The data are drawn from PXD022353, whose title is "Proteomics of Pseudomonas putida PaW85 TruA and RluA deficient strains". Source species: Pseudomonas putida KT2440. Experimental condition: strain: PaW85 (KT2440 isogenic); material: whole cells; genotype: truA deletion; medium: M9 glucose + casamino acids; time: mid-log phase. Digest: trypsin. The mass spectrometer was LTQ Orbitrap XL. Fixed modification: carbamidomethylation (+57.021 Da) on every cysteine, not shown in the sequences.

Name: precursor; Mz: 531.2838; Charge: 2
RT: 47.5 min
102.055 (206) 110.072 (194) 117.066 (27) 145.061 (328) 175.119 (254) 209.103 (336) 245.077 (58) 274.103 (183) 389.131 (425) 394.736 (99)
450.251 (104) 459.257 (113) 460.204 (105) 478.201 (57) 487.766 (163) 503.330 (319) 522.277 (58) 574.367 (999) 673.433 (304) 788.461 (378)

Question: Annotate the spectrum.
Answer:
mz,ion
175.12,y1
503.33,y4
574.37,y5
673.43,y6
788.46,y7
394.74,y7^2
459.26,y8^2
487.77,y9^2
145.06,b2
274.10,b3
389.13,b4
450.25,y8-18^2
117.07,a2
522.28,precursor-18^2
245.08,int(ED)
102.06,Imm-E

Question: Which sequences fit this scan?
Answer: SGEDVASLKR, 99%

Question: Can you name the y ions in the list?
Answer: y1, y4, y5, y6, y7, y8 and y9.

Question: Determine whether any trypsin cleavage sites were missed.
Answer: The peptide has 1, after K9.

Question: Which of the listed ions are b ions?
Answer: b2, b3 and b4.